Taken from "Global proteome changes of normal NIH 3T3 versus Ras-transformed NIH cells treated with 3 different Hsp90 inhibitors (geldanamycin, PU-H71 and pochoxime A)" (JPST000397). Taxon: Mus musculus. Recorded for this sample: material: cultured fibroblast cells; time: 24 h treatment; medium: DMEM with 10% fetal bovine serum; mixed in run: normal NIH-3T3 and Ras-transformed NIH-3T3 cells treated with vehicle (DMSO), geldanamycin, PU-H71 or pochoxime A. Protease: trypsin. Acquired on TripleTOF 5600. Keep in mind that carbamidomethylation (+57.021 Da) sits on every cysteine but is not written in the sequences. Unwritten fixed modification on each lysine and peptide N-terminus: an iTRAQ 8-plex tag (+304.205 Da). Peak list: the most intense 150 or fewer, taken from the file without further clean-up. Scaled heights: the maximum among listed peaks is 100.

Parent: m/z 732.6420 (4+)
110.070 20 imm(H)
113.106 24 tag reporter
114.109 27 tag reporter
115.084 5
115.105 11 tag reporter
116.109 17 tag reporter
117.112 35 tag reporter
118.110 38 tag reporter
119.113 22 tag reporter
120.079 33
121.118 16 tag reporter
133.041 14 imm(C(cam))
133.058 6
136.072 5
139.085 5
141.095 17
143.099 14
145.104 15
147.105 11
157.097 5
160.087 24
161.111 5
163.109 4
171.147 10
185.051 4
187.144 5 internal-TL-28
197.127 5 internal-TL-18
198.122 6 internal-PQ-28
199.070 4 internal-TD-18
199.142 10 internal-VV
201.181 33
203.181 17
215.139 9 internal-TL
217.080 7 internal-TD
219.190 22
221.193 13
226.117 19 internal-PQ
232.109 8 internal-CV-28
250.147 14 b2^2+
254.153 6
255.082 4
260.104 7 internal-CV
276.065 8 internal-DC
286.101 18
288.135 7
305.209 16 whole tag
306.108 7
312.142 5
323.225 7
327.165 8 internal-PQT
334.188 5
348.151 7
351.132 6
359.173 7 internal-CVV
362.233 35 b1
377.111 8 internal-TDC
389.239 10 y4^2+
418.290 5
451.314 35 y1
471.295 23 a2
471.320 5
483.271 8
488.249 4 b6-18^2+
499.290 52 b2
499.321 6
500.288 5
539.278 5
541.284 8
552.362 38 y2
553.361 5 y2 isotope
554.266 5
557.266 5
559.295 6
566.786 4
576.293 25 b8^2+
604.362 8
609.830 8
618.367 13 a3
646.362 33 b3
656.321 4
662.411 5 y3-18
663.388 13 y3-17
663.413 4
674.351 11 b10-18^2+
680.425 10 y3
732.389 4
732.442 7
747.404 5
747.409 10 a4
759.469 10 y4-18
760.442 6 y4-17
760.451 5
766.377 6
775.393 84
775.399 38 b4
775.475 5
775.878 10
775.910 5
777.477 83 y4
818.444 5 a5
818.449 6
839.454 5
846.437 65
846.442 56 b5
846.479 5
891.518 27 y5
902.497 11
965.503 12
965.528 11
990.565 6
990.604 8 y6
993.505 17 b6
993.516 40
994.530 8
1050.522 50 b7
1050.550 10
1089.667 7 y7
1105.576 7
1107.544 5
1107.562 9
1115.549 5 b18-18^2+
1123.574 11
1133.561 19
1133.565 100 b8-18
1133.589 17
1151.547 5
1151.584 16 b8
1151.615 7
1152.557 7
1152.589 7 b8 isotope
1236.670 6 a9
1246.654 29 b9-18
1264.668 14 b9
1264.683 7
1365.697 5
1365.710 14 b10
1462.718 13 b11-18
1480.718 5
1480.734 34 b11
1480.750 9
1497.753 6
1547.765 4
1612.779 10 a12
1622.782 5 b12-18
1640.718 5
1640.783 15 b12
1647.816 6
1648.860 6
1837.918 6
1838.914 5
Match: GHFEAFGTLTDCVVVVNPQTK (prob. 0.99)
Molecular formula: C117[13C]14H207N33[15N]2O38S
Calculated mass: 2926.5472 Da
Mass error: -2.8 ppm
Explained intensity: 59%
Backbone bonds with an ion: 19 of 20
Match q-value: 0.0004
From protein: Heterogeneous nuclear ribonucleoprotein A0 (Hnrnpa0, Q9CX86)
Order not shown by the fragments: none